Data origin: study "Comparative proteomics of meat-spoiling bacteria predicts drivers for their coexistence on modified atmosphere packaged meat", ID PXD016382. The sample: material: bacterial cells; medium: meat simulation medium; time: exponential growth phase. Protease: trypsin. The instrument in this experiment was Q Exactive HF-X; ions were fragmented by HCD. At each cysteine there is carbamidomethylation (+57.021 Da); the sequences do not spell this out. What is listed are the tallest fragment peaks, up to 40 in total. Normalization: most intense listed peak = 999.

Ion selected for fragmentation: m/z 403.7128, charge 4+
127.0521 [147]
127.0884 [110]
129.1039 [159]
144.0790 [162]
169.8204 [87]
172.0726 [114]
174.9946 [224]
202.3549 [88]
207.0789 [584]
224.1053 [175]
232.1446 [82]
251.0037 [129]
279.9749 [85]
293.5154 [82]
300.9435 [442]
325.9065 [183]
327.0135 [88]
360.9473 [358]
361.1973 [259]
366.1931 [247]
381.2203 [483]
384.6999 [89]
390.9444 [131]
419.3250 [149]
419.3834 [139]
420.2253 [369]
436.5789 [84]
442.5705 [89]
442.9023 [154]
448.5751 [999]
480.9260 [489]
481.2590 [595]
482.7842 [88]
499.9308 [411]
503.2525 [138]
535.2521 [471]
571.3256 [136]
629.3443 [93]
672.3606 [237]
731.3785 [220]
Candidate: NGPSDGPKKPVDSTGR
Match confidence: 0.99
Modified residues: none; Calculated monoisotopic mass: 1610.8012 Da; Share of listed intensity explained: 60%; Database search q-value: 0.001; Protein match: Stress response regulator gls24 homolog (CKN69_00100, A0A7Z8G6Y4); Taxon: Carnobacterium divergens
Fragment matches:
- a2, 144.0790
- b2, 172.0726
- y2, 232.1446
- y14^4, 360.9473
- y14^4 M+1, 361.1973
- y7^2, 366.1931
- y11^3, 381.2203
- y4, 420.2253
- y13^3, 448.5751
- y14^3, 480.9260
- y14^3 M+1, 481.2590
- y15^3, 499.9308
- y5, 535.2521
- y11^2, 571.3256
- y13^2, 672.3606
- y7, 731.3785